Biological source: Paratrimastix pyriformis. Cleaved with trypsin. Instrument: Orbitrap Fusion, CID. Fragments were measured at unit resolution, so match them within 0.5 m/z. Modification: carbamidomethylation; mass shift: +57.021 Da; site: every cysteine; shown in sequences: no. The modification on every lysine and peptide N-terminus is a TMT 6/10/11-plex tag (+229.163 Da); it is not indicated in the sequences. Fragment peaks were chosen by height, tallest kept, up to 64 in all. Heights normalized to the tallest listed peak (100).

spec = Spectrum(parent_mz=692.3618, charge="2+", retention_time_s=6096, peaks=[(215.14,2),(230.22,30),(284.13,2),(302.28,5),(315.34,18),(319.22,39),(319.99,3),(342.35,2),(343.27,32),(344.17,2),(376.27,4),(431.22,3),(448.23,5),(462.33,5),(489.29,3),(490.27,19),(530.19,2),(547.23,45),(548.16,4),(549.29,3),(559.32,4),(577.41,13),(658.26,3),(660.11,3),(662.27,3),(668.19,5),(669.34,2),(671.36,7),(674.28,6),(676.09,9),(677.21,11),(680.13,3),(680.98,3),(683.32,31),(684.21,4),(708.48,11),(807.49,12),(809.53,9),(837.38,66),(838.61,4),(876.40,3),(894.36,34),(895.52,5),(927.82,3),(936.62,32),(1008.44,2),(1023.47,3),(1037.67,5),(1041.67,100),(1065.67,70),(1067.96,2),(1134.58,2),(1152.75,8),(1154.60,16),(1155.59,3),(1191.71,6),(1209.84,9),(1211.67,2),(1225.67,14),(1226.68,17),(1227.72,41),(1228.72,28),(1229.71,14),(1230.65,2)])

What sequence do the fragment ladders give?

Converting the precursor at m/z 692.3618 (2+) to neutral mass gives 1382.709 Da.

y series, reading in from the C-terminus, initial value water plus a proton (19.018):
y ion 319.22: +300.20 = a gap (could be H + Y, or N + W, in either order)
y ion 448.23: +129.01 = E
y ion 547.23: +99.00 = V
y ion 676.09: +128.86 = E
y ion 807.49: +131.40 = M
y ion 894.36: +86.87 = S
y ion 1041.67: +147.31 = F
From the final y ion to the full peptide (MH+): 342.05 = L/I with the terminal +229.16

Here is the b series, read from the N-terminus and starting from a proton (1.007):
b1 343.27: +342.26 = L/I with the terminal +229.16
b2 490.27: +147.00 = F
b3 577.41: +87.14 = S
b4 708.48: +131.07 = M
b5 837.38: +128.90 = E
b6 936.62: +99.24 = V
b7 1065.67: +129.05 = E
b8 1152.75: +87.08 = S
b9 1209.84: +57.09 = G
Gap from the last b ion to MH+ - H2O: 155.87 = R

Calculated mass 1382.707 Da; matched peptide IFSMEVESGR. The mass differences alone cannot distinguish L from I.

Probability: 0.99
Peak identities: y3 (319.22), y4 (448.23), y5 (547.23), y6 (676.09), y7 (807.49), y8 (894.36), y9 (1041.67), b1 (343.27), b2 (490.27), b3 (577.41), b4 (708.48), b5 (837.38), b6 (936.62), b7 (1065.67), b8 (1152.75), b9 (1209.84), y2-NH3 (215.14), y3-NH3 (302.28), y4-NH3 (431.22), y6-H2O (658.26), y8-H2O (876.40), y9-H2O (1023.47), b3-H2O (559.32), b8-H2O (1134.58), b9-H2O (1191.71), a1 (315.34), a2 (462.33), a5 (809.53), a7 (1037.67), parent-H2O++ (683.32), y5 isotope (548.16), y8 isotope (895.52)